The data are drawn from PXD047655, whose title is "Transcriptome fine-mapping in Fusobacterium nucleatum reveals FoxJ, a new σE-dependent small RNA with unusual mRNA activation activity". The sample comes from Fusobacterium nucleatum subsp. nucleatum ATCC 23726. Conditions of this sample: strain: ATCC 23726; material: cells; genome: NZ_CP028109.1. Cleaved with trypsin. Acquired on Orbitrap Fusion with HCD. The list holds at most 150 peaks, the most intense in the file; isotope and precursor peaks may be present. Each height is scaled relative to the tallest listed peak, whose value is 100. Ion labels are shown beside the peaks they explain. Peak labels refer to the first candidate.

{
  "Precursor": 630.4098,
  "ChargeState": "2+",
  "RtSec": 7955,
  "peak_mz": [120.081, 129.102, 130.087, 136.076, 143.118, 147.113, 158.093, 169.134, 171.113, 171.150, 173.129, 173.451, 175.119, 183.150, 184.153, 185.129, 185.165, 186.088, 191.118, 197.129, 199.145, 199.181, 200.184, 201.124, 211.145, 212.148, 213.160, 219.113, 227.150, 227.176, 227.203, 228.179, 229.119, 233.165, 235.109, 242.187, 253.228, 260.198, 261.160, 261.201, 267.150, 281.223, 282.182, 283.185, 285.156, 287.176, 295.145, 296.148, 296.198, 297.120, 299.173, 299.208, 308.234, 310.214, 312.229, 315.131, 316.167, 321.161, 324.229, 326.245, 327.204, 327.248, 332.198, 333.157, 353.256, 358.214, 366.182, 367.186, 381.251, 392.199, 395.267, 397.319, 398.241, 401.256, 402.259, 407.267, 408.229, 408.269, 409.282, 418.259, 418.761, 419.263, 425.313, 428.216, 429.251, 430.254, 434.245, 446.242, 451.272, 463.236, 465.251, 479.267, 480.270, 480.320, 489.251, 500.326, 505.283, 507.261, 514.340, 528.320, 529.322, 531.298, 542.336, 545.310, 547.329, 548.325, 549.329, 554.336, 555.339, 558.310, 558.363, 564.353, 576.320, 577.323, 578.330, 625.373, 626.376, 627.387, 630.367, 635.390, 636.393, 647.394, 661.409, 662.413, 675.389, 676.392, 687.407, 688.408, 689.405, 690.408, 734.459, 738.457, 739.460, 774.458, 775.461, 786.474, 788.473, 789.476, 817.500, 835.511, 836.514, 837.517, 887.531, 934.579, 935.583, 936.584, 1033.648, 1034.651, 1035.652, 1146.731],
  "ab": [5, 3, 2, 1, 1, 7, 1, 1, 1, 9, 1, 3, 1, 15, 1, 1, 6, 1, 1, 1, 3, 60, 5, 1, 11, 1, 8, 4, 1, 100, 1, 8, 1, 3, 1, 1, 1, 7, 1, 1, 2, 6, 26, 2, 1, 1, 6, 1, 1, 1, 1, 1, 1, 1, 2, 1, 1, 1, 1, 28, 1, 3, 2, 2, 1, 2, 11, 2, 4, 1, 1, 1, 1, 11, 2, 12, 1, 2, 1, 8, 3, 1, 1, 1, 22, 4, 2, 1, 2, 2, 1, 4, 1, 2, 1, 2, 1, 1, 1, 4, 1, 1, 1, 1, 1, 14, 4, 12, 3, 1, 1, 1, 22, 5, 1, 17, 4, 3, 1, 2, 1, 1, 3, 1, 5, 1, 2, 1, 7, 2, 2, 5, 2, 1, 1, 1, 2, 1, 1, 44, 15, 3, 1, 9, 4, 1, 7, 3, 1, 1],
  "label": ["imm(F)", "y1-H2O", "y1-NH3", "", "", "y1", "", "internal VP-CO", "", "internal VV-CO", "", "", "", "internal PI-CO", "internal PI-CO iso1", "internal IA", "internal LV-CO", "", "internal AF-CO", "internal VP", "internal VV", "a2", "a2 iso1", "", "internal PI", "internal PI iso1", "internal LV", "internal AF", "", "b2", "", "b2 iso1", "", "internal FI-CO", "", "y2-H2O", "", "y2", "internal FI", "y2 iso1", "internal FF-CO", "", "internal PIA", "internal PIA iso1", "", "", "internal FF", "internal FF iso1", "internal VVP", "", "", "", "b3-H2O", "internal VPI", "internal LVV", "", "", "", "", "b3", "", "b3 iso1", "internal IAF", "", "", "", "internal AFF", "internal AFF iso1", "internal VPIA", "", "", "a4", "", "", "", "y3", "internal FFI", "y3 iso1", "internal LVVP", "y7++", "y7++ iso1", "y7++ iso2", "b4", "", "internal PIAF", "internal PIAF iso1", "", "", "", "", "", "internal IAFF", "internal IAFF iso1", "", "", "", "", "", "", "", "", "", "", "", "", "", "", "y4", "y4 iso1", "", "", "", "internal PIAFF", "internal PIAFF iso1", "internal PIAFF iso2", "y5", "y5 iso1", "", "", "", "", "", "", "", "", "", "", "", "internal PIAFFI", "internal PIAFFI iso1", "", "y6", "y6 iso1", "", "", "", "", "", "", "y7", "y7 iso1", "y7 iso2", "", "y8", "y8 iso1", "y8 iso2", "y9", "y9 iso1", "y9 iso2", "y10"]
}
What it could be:
1. LLVVPIAFFIK (almost certain, 99%)
PTMs: none
Calculated monoisotopic mass: 1258.8053 Da
Mass error: -0.2 ppm
Share of listed intensity explained: 82%
Bonds covered: 10 of 10
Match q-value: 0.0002
Source protein: Hydrolase, NUDIX family (HMPREF0397_1606, D5REH1)
Location: 120-130
Residues the ladder does not order: none